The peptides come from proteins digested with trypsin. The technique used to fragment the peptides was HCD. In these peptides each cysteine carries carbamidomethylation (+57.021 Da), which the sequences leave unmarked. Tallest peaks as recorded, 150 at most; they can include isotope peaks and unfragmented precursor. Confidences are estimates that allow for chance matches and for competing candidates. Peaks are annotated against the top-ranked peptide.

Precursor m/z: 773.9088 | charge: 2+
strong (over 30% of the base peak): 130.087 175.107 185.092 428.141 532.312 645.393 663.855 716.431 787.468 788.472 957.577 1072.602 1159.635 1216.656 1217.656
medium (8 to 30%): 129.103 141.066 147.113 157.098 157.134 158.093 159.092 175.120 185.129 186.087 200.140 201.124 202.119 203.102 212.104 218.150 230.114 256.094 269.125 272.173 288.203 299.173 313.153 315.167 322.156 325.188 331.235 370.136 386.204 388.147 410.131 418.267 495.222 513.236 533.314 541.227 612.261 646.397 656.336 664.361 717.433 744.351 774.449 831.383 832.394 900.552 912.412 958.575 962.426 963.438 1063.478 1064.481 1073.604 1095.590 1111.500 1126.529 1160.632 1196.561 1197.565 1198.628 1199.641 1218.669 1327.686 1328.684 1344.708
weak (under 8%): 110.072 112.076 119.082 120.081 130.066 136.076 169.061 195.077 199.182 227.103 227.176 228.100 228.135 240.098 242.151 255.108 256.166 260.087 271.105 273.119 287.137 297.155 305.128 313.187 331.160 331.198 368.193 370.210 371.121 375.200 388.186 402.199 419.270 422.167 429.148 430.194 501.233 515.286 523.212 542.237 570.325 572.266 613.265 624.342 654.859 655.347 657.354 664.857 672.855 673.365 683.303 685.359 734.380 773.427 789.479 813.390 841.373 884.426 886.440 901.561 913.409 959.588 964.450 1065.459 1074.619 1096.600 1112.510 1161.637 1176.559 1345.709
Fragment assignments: 129.103 [y1-H2O], 130.087 [y1-NH3], 147.113 [y1], 157.134 [internal LA-CO], 158.093 [internal QG-CO], 175.107 [a2], 185.092 [b2-H2O], 185.129 [internal LA], 186.087 [internal QG], 200.140 [y2-H2O], 201.124 [y2-NH3], 202.119 [internal TQ-CO], 203.102 [b2], 212.104 [internal TQ-H2O], 218.150 [y2], 228.135 [internal LN], 230.114 [internal TQ], 242.151 [internal GLA], 255.108 [internal QGS-H2O], 256.166 [internal LAA], 260.087 [internal GSD], 269.125 [internal TQG-H2O], 273.119 [internal QGS], 287.137 [internal TQG], 297.155 [internal LNS-H2O], 299.173 [internal ALN], 313.153 [b3-H2O], 313.187 [internal GLAA], 315.167 [internal LNS], 331.160 [b3], 331.235 [y3], 370.210 [internal AALN], 386.204 [internal ALNS], 388.147 [internal QGSD], 388.186 [b4], 418.267 [y4], 419.270 [y4 13C], 515.286 [y5-NH3], 532.312 [y5], 533.314 [y5 13C], 645.393 [y6], 646.397 [y6 13C], 663.855 [y14-H2O++], 664.361 [y14-H2O++ 13C], 664.857 [y14-H2O++ 13C2], 672.855 [y14++], 716.431 [y7], 717.433 [y7 13C], 787.468 [y8], 788.472 [y8 13C], 789.479 [y8 13C2], 831.383 [b9], 832.394 [b9 13C], 900.552 [y9], 901.561 [y9 13C], 957.577 [y10], 958.575 [y10 13C], 1072.602 [y11], 1073.604 [y11 13C], 1159.635 [y12], 1160.632 [y12 13C], 1161.637 [y12 13C2], 1199.641 [y13-NH3], 1216.656 [y13], 1217.656 [y13 13C], 1218.669 [y13 13C2], 1327.686 [y14-NH3], 1328.684 [y14-NH3 13C], 1344.708 [y14], 1345.709 [y14 13C]
Top candidate: TTQGSDGLAALNSLAK
Confidence: 0.99
Other possibilities: none found
PTMs: none | Chemical formula: C64H111N19O25 | Monoisotopic mass: 1545.7999 Da | Error: +2.1 ppm | Matched intensity: 67% | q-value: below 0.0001 | Order not fixed by the main ion series: none